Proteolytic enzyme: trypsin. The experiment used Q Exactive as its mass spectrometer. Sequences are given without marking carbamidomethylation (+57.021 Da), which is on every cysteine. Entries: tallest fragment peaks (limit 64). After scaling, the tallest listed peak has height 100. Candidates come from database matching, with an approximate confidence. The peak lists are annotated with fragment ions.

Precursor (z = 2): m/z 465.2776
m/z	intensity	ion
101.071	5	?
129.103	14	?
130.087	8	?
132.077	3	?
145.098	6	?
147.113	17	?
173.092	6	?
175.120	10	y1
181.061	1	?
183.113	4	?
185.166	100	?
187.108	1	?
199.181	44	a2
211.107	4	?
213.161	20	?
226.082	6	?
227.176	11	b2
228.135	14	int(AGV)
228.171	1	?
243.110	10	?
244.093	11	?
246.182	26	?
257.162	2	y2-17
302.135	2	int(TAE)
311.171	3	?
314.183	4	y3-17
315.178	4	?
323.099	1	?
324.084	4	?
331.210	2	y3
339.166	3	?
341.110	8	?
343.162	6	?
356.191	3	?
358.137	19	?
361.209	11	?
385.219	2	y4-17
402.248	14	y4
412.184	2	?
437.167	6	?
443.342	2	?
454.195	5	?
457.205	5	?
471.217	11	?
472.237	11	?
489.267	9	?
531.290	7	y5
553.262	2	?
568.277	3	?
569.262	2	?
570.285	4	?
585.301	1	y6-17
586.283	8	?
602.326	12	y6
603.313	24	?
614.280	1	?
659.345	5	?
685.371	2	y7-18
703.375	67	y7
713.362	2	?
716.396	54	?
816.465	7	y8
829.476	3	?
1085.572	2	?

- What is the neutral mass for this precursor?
  Applying (m/z − 1.00728) × 2 yields 928.541 Da.

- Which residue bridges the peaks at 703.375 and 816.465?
  Taking the difference yields 113.090, in agreement with leucine or isoleucine (L/I), residue mass 113.084.

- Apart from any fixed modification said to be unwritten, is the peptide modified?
  Modifications to report: none.

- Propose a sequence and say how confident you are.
  1) IITAEAGVR | firm
Further peaks fit a co-eluting peptide: VILNQDVK (2+, m/z 464.78): 147.113 y1 | 213.161 b2 | 246.182 y2 | 361.209 y3 | 489.267 y4 | 603.313 y5 | 716.396 y6 | 829.476 y7